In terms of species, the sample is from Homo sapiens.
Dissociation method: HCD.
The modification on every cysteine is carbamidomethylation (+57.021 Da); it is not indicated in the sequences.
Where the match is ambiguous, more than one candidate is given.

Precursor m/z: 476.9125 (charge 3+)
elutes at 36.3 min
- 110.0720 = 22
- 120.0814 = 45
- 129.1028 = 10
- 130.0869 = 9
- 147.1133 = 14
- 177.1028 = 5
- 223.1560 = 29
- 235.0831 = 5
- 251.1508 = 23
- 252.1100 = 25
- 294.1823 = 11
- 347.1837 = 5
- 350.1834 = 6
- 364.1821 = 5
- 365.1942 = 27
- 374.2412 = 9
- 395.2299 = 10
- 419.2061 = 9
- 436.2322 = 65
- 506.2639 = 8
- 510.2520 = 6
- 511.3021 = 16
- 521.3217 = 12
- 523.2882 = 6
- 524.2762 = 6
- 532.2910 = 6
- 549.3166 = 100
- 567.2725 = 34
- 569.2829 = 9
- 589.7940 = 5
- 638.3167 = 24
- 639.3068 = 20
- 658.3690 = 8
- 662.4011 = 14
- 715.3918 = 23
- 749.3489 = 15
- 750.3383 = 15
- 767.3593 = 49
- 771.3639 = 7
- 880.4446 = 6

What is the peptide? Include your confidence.
HIMGAGFGFHNIK
Match confidence: 0.99

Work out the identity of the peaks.
110.0720 is H immonium, 120.0814 is F immonium, 129.1028 is y1-H2O, 130.0869 is y1-NH3, 147.1133 is y1, 223.1560 is a2, 251.1508 is b2, 364.1821 is b3-H2O, 365.1942 is HNI internal, 374.2412 is y3, 510.2520 is b5, 511.3021 is y4, 524.2762 is y10++, 567.2725 is b6, 589.7940 is y11++, 658.3690 is y5, 715.3918 is y6, 771.3639 is b8

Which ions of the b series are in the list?
b2, b5, b6 and b8.

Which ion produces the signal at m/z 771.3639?
m/z 771.3639 is b8: the first 8 residues (HIMGAGFG), charge 1+.

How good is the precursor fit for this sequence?
m/z calculated: 476.9117. Resulting error: +1.7 ppm.